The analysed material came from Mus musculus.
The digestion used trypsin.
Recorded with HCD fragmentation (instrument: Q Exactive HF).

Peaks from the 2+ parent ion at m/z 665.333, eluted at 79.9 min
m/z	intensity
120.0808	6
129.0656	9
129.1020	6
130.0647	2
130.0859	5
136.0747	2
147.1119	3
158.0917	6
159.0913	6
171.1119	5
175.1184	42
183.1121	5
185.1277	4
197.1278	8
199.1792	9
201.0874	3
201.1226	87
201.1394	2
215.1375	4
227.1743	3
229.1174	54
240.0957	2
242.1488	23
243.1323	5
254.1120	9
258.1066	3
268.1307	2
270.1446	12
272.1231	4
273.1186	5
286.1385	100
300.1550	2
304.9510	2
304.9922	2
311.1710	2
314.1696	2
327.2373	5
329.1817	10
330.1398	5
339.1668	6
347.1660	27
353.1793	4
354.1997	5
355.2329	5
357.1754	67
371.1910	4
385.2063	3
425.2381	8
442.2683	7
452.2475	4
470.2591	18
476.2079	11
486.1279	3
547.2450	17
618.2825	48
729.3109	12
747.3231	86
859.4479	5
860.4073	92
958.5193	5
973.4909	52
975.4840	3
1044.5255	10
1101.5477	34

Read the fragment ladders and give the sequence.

Neutral mass 1328.651 Da (precursor m/z 665.333, 2+).

Reading from the C-terminal end, the y series starts at water plus a proton (19.018):
y1 175.1184: +156.1006 = R
y3 347.1660: +172.0476 = possibly D + G (order not shown)
y4 476.2079: +129.0419 = E
y5 547.2450: +71.0371 = A
y6 618.2825: +71.0375 = A
y7 747.3231: +129.0406 = E
y8 860.4073: +113.0842 = L/I
y9 973.4909: +113.0836 = L/I
y10 1044.5255: +71.0346 = A
y11 1101.5477: +57.0222 = G
From the last y ion to the whole peptide (MH+): 228.11 = possibly D + L/I, or E + V, or M + P (order not shown)

Beginning at a proton (1.007), read the b ions from the N-terminus:
b2 229.1174: +228.1101 = possibly D + L/I, or E + V, or M + P (order not shown)
b3 286.1385: +57.0211 = G
b4 357.1754: +71.0369 = A
b5 470.2591: +113.0837 = L/I

Reading, N- to C-terminus: {228.1101}GALLEAAE{172.0476}R (unresolved stretches are given as masses). I and L are not distinguished.

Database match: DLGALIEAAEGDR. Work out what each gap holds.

DL accounts for the 228.1101 gap (calc. 228.111).
GD accounts for the 172.0476 gap (calc. 172.048).
The peptide's calculated mass is 1328.657 Da.

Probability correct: 0.99
Fragment ions: {"175.12": "y1", "347.17": "y3", "476.21": "y4", "547.25": "y5", "618.28": "y6", "747.32": "y7", "860.41": "y8", "973.49": "y9", "1044.53": "y10", "1101.55": "y11", "229.12": "b2", "286.14": "b3", "357.18": "b4", "470.26": "b5", "158.09": "y1-NH3", "273.12": "y2-NH3", "330.14": "y3-NH3", "729.31": "y7-H2O", "268.13": "b3-H2O", "339.17": "b4-H2O", "452.25": "b5-H2O", "201.12": "a2", "329.18": "a4", "129.07": "internal-GA", "171.11": "internal-LG", "185.13": "internal-AL", "199.18": "internal-LI-CO", "201.09": "internal-EA", "215.14": "internal-IE-CO", "227.17": "internal-LI", "240.10": "internal-AEG-H2O", "242.15": "internal-LGA", "243.13": "internal-IE", "254.11": "internal-EAA-H2O", "258.11": "internal-AEG", "272.12": "internal-EAA", "314.17": "internal-IEA", "355.23": "internal-LGAL", "385.21": "internal-IEAA"}